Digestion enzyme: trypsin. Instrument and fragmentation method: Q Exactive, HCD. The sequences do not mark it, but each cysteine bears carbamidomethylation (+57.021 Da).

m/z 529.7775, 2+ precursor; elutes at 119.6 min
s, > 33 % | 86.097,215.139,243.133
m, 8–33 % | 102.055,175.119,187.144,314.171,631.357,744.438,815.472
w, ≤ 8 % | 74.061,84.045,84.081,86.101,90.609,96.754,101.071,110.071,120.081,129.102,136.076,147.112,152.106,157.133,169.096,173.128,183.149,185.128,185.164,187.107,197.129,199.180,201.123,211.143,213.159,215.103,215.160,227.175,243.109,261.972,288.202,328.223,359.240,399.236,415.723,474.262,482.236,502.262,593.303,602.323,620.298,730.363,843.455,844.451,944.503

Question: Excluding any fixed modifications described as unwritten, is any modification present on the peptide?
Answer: No reportable modification.

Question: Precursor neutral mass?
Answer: A neutral mass of 1057.540 Da follows from (m/z − 1.00728) × 2.

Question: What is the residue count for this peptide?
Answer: Residue count: 9.

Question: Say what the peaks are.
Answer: immonium E-18 (84.045), immonium L/I (86.097), immonium Q (101.071), immonium E (102.055), y1 (175.119), a2 (187.107), b2 (215.103), y2 (288.202), y3 (359.240), y4 (474.262), y5 (602.323), y7 (844.451)

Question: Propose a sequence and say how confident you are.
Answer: VDLEQDAIR
Probability: 0.99

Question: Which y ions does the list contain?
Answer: y1, y2, y3, y4, y5 and y7.

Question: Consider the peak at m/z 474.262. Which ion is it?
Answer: The peak at m/z 474.262 is y4: the last 4 residues (DAIR), charge 1+.

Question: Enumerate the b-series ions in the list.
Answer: b2.